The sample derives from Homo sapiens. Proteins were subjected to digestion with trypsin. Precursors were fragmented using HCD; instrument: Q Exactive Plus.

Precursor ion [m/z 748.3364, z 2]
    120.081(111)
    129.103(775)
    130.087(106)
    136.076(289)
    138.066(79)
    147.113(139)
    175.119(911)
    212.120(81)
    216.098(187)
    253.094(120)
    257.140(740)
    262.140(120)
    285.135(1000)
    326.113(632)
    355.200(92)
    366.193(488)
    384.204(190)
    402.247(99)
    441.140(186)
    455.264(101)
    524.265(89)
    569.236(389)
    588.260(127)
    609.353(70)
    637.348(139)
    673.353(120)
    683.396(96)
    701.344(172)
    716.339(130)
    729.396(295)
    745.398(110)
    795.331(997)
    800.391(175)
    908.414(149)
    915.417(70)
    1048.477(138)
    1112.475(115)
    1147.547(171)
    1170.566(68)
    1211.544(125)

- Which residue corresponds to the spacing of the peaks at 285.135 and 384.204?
  Measured gap 99.069 versus residue mass 99.068: a match to valine (V).

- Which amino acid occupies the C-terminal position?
  Residue: arginine (R).

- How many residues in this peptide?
  12 residues long.

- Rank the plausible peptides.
  HFVGM[Oxidation]LPEKDC[Trioxidation]R (90%)

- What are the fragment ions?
  m/z 120.08: immonium F
m/z 175.12: y1
m/z 257.14: a2
m/z 285.14: b2
m/z 326.11: y2
m/z 355.20: internal PEK
m/z 366.19: b3-18
m/z 384.20: b3
m/z 441.14: y3
m/z 524.27: b5-64
m/z 569.24: y4
m/z 588.26: b5
m/z 637.35: b6-64
m/z 673.35: a6
m/z 701.34: b6
m/z 716.34: p-64^2
m/z 795.33: y6
m/z 908.41: y7
m/z 1048.48: y9-64
m/z 1112.48: y9
m/z 1147.55: y10-64
m/z 1170.57: b10
m/z 1211.54: y10

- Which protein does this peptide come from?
  Destrin (DSTN, P60981), residues 70 to 81.

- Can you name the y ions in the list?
  y1, y2, y3, y4, y6, y7, y9 and y10.

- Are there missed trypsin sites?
  1 altogether: after K9.